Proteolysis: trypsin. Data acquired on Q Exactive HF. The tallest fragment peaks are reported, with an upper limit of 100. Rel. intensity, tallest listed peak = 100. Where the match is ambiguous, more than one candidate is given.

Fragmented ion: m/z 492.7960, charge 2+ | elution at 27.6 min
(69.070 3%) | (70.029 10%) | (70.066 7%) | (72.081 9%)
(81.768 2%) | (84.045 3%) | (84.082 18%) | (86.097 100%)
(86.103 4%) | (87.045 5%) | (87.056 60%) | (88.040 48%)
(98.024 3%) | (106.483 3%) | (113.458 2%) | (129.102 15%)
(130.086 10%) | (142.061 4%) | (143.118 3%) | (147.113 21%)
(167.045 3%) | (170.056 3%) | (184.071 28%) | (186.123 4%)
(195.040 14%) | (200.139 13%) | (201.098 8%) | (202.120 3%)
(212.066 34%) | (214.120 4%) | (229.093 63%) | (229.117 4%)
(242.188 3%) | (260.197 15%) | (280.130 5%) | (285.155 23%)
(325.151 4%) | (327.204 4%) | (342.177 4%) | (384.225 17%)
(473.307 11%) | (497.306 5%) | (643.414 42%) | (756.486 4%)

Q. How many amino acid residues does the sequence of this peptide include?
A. It contains 9 residues.

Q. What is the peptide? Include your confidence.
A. NNIGINVLK
ID confidence: 0.99

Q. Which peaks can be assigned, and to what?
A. [(86.097, "imm. L/I"), (229.093, "b2"), (87.056, "a1"), (643.414, "y6"), (212.066, "b2-NH3"), (285.155, "int(NIG)"), (147.113, "y1"), (84.082, "imm. K-NH3"), (384.225, "int(GINV)"), (129.102, "y1-H2O"), (260.197, "y2"), (473.307, "y4"), (130.086, "y1-NH3"), (72.081, "imm. V"), (201.098, "a2"), (325.151, "b3-NH3"), (214.120, "int(NV)"), (342.177, "b3"), (186.123, "int(NV-CO)"), (327.204, "int(INV)"), (242.188, "y2-H2O")]

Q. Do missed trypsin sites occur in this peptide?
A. There are none.

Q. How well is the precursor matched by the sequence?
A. The m/z calculates to 492.7955, so the error is +1.1 ppm.

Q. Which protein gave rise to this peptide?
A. SLPTX11 (A0A646QCQ6, Hemiscolopendra marginata), residues 62 to 70.

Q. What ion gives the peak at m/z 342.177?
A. It is b3 at m/z 342.177: the first 3 residues (NNI), charge 1+.